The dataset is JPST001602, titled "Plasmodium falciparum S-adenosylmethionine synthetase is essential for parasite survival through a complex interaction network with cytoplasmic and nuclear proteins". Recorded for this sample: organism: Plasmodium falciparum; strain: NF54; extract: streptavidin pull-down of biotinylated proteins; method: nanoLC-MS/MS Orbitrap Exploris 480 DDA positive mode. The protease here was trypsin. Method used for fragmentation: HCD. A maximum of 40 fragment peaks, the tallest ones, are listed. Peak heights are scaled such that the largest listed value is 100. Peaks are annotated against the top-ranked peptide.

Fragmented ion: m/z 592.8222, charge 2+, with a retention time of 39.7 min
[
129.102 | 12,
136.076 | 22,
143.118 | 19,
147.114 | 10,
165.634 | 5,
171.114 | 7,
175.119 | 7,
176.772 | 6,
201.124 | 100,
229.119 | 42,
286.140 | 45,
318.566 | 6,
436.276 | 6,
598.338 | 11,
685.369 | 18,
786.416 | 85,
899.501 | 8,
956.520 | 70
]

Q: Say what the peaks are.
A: 175.12 is y1; 598.34 is y4; 685.37 is y5; 786.42 is y6; 899.50 is y7; 956.52 is y8; 229.12 is b2; 286.14 is b3; 201.12 is a2; 143.12 is int(LG-CO); 171.11 is int(LG); 136.08 is Y immonium

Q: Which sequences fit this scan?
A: {"DLGITSYLFR": "very high"}